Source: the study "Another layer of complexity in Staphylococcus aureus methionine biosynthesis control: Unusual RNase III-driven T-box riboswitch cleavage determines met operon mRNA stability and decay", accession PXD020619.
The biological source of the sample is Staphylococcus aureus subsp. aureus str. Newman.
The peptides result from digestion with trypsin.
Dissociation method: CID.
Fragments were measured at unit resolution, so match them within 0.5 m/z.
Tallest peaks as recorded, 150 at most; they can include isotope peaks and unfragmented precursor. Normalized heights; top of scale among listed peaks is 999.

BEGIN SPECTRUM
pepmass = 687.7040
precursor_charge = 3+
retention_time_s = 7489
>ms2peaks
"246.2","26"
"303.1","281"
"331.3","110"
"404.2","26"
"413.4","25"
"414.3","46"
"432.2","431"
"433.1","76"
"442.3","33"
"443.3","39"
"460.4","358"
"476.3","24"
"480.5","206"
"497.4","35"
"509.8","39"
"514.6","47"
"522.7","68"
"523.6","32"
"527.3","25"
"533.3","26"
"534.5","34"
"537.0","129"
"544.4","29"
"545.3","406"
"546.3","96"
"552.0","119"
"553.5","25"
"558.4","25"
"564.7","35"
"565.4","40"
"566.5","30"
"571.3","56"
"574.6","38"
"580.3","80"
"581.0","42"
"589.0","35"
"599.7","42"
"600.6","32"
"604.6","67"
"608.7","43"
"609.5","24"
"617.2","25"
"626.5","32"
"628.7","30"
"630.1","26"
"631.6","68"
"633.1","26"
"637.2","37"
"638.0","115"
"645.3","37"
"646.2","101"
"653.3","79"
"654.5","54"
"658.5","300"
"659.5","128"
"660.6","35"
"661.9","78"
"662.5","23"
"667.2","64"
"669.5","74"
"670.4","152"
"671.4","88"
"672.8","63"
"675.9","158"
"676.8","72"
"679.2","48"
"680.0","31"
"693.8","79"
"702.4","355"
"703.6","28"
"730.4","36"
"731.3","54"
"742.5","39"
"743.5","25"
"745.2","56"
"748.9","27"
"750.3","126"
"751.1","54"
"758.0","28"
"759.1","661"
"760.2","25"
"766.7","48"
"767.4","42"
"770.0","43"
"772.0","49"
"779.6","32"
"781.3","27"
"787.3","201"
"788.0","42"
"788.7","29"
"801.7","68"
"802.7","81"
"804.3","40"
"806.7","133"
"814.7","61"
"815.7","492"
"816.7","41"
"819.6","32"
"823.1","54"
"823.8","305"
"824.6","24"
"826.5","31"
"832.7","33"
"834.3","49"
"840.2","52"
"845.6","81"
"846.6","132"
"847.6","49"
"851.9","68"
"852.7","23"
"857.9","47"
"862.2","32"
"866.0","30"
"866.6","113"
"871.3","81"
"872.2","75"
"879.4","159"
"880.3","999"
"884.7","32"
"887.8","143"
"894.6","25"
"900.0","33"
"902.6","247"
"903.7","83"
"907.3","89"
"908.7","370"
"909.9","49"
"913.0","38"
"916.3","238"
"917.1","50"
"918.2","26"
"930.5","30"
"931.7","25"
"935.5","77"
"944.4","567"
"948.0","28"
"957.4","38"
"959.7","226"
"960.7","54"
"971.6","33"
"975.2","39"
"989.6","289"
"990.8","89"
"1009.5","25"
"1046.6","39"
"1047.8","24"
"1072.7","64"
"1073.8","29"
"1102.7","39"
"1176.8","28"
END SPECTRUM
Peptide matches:
  LNHPEALALISDELLEGAR	very strong
Modified residues: none
Molecular formula: C90H149N25O30
Calculated monoisotopic mass: 2060.0902 Da
Precursor error: -0.0 ppm
Share of listed intensity explained: 55%
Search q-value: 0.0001
Protein match: Urease subunit gamma (ureA, A6QJC8)
Species: Staphylococcus aureus
Observed mass: 2060.090 Da
Fragment ions: y2 (246.2) | y3 (303.1) | y4 (432.2) | y5 (545.3) | y6 (658.5) | y7 (787.3) | y8 (902.6) | y9 (989.6) | y10 (1102.7) | y10^2 (552.0) | b8 (846.6) | b9 (959.7) | b9^2 (480.5) | b10 (1072.7) | b10^2 (537.0) | b11^2 (580.3) | b12^2 (638.0) | b13^2 (702.4) | b14^2 (759.1) | b15^2 (815.7) | b16^2 (880.3) | b17^2 (908.7) | b18^2 (944.4) | b14-H2O^2 (750.3) | b15-H2O^2 (806.7) | b16-H2O^2 (871.3) | y4 isotope (433.1) | y5 isotope (546.3) | y6 isotope (659.5) | b8 isotope (847.6) | y8 isotope (903.7) | b9 isotope (960.7) | y9 isotope (990.8) | b10 isotope (1073.8)